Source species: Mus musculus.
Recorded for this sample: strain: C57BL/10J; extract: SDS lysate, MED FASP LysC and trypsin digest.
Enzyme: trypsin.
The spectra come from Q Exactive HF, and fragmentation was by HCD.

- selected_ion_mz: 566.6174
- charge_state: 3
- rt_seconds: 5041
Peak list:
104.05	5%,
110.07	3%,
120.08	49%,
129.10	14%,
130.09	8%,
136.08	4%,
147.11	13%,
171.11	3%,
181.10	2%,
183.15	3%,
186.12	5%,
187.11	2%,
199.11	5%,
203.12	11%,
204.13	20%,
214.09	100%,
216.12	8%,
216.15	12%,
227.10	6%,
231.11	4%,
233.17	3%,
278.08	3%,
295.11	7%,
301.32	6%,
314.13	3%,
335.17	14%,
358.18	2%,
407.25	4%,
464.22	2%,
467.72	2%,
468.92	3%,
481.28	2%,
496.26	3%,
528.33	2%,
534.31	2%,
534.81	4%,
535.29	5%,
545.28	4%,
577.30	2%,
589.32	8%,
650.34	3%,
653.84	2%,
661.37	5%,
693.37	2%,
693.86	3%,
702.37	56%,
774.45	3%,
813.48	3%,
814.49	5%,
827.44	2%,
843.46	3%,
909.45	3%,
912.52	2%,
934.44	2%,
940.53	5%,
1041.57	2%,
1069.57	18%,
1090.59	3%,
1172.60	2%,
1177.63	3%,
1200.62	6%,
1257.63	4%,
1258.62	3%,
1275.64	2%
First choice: FM(+15.99)PESPRFLLEMGK - 0.99
Modified residues: oxidation on M2 | Elemental formula: C77H120N18O21S2 | Calculated monoisotopic mass: 1696.8317 Da | Intensity explained: 44% | Bonds covered: 8 of 13 | Taxon: Mus musculus | Precursor neutral mass: 1696.830 Da
Fragment assignments:
147.11 → y1 +K
204.13 → y2 +G
335.17 → y3 +M
464.22 → y4 +E
577.30 → y5 +L
1177.63 → y10
589.32 → y10++
653.84 → y11++ +E
702.37 → y12++ +P
295.11 → b2 +FM(+15.99)
129.10 → y1-H2O
130.09 → y1-NH3
186.12 → y2-H2O
187.11 → y2-NH3
693.37 → y12-H2O++
693.86 → y12-NH3++
231.11 → b2-CH4SO
314.13 → internal PES
104.05 → immonium M
120.08 → immonium F